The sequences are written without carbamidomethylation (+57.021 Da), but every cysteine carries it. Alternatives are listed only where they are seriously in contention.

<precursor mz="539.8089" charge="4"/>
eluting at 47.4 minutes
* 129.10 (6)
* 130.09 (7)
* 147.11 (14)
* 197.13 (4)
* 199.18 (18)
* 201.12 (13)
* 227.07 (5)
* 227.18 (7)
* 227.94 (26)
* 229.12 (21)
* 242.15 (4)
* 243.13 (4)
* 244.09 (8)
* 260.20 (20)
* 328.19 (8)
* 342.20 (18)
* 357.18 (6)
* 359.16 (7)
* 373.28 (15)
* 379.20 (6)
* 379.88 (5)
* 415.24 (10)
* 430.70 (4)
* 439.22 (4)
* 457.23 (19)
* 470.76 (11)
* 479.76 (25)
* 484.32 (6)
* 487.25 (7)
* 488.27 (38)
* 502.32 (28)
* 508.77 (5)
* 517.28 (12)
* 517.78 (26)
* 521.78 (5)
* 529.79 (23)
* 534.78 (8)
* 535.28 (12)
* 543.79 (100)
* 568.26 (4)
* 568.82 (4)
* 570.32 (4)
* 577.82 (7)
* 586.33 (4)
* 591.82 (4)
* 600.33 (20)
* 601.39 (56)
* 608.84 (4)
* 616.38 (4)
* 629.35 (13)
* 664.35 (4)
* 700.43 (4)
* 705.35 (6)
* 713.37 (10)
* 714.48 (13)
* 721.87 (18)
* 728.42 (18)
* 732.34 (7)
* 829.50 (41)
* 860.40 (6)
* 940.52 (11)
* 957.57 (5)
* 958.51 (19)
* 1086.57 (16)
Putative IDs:
#1 LLQHHVTEQLQDIVEILK (0.99)
Molecular formula: C97H162N26O29 | Precursor error: +3.0 ppm | Explained intensity: 71% | Bonds covered: 14 of 17 | Taxon: Heterocephalus glaber | Measured neutral mass: 2155.206 Da | Order not fixed by the main ion series: Q3-H5
Fragment matches:
ion	m/z
y1-18	129.10
y1-17	130.09
y1	147.11
a2	199.18
VT internal	201.12
b2	227.18
DI internal	229.12
LQ internal	242.15
EI internal	243.13
QD internal	244.09
y2	260.20
DIV internal	328.19
IVE internal	342.20
LQD internal	357.18
TEQ internal	359.16
y3	373.28
b7^2	415.24
DIVE internal	457.23
b8-18^2	470.76
b8^2	479.76
y4-18	484.32
y4	502.32
b9-18^2	534.78
b9^2	543.79
b10-17^2	591.82
b10^2	600.33
y5	601.39
b5	629.35
b12-17^2	713.37
y6	714.48
b12^2	721.87
b6	728.42
y7	829.50
y8	957.57
b8	958.51
b9	1086.57

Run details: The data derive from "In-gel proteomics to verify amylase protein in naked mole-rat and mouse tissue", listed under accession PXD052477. Species in the dataset: Mus musculus and Heterocephalus glaber. Experimental condition: extract: in-gel tryptic digest. The enzyme used for digestion was trypsin. Precursors were fragmented using HCD; instrument: Orbitrap Exploris 480.